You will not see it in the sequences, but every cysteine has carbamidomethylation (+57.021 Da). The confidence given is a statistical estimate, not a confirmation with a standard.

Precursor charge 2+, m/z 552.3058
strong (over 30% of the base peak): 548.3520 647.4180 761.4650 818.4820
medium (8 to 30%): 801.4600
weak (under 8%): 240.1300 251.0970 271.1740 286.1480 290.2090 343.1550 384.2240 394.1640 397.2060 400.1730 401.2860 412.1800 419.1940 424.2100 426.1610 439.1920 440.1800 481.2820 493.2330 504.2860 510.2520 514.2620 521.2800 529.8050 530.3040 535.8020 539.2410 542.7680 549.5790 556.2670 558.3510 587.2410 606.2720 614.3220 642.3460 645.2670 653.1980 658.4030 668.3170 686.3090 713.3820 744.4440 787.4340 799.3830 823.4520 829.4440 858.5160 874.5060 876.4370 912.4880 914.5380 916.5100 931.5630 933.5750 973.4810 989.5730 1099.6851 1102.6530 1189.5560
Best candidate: GDLGNVFLLR (confidence 99%)
Modified residues: none; Error: -14.9 ppm; Share of listed intensity explained: 73%; Bonds covered: 6 of 9; Source protein: Rieske domain-containing protein (PDIGIT_LOCUS1594, A0A9W4U4B5); Protein positions: 279-288; Observed mass: 1102.597 Da; Order taken from the database: G1-D2, L8-R10
Identified fragments: 401.29 = y3; 548.35 = y4; 647.42 = y5; 761.47 = y6; 818.48 = y7; 931.56 = y8; 343.16 = b4; 556.27 = b6; 271.17 = y2-NH3; 801.46 = y7-NH3; 914.54 = y8-NH3; 439.19 = b5-H2O; 440.18 = b5-NH3; 539.24 = b6-NH3; 686.31 = b7-NH3; 799.38 = b8-NH3; 384.22 = LGNV internal

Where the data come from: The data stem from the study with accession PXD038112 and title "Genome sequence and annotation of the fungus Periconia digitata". This sample is of Periconia digitata origin. Experimental condition: strain: Y3 (CNCM I-4278); material: mycelium. Protease used: trypsin. Analysis was carried out on timsTOF Pro.